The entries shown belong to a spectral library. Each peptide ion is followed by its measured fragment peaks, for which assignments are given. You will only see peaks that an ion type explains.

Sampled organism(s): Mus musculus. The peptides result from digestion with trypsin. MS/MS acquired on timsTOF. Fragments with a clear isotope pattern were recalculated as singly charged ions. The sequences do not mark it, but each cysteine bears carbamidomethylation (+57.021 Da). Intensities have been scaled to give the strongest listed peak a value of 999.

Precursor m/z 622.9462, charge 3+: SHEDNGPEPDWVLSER
(159.092,477) immonium W / (175.119,526) y1 / (225.098,245) b2
(304.161,157) y2 / (391.194,292) y3 / (399.166,142) int(PDW)
(504.278,799) y4 / (603.348,448) y5 / (640.233,529) b6
(789.427,564) y6 / (866.322,309) b8 / (904.456,349) y7
(1001.506,999) y8
Confidence: 0.99

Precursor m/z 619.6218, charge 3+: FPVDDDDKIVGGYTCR
(136.076,403) immonium Y / (175.119,195) y1 / (217.134,179) a2
(245.128,161) b2 / (312.155,56) int(PVD) / (656.281,134) y5
(713.304,999) y6 / (812.373,784) y7 / (925.456,234) y8
(932.395,127) b8 / (1513.661,156) y13 / (1612.728,132) y14
Confidence: 0.99